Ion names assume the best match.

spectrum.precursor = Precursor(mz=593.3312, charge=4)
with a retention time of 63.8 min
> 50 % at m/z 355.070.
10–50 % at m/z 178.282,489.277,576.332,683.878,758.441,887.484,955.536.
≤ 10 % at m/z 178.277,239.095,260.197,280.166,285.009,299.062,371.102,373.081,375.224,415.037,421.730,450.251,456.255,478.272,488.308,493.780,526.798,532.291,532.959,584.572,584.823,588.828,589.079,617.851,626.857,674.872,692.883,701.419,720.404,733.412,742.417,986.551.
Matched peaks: 260.197 (y2+); 375.224 (y3+); 488.308 (y4+); 701.419 (y6+); 758.441 (y7+); 887.484 (y8+); 986.551 (y9+); 493.780 (y9++); 692.883 (b13++); 742.417 (b14++); 421.730 (b8-H2O++); 955.536 (b9-H2O+); 478.272 (b9-H2O++); 526.798 (b10-H2O++); 576.332 (b11-H2O++); 626.857 (b12-H2O++); 683.878 (b13-H2O++); 733.412 (b14-H2O++); 588.828 (precursor-H2O++++); 589.079 (precursor-NH3++++)
Plausible peptides:
1. RGVEFLTGLPVTNVEGNVIDLK (90%)
Molecular formula: C106H176N28O33
Calculated mass: 2369.2955 Da
Protein: NADH dehydrogenase-like protein YjlD (yjlD, P80861)
Residues: 221-242
Protein's organism: Bacillus subtilis
Order not shown by the fragments: R1-N13, N17-V18, L21-K22

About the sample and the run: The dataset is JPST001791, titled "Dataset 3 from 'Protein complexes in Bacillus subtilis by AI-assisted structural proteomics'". The sample is from Bacillus subtilis subsp. subtilis str. 168. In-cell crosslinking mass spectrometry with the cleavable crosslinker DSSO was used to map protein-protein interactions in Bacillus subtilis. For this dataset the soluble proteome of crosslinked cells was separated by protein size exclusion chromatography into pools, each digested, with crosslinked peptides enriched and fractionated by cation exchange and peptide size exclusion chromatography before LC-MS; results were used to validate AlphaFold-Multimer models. Proteins were cut into peptides with trypsin. Instrument | Orbitrap Fusion Lumos.